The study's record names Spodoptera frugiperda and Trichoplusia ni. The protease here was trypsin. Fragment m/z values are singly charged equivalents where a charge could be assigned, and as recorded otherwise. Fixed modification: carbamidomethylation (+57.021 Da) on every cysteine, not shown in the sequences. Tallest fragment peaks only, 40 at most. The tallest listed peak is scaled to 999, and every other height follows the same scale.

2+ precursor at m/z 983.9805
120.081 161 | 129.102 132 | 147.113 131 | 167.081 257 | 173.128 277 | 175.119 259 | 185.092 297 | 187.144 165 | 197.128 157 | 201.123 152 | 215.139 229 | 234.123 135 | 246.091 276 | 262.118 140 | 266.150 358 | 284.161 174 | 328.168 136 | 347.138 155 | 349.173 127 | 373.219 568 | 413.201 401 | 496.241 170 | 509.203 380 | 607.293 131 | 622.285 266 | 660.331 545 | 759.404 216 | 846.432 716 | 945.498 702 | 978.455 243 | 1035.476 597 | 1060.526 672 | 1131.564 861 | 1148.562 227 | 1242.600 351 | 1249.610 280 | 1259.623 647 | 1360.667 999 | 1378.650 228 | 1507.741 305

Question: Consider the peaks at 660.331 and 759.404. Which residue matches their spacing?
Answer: Observed 99.073, residue mass 99.068, matched to valine (V).

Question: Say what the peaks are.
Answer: 175.119 (y1) | 373.219 (y3) | 660.331 (y6) | 759.404 (y7) | 846.432 (y8) | 945.498 (y9) | 1060.526 (y10) | 1131.564 (y11) | 1259.623 (y12) | 1360.667 (y13) | 1507.741 (y14) | 215.139 (b2) | 607.293 (b5) | 1242.600 (y12-NH3) | 197.128 (b2-H2O) | 328.168 (b3-H2O) | 187.144 (a2) | 234.123 (internal NF-CO) | 246.091 (internal MN) | 262.118 (internal NF) | 347.138 (internal TMN) | 120.081 (F immonium)

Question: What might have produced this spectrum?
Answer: LTMNFTQADVSVGTEPTR
Reliability: high

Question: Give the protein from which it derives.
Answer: SFRICE_011331 (SFRICE_011331, A0A2H1WQ29, Spodoptera frugiperda), residues 1016 to 1033 (shared; other genes: 1).

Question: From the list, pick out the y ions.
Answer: y1, y3, y6, y7, y8, y9, y10, y11, y12, y13 and y14.

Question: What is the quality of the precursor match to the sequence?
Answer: Theory gives m/z 983.9806; the error is then -0.1 ppm.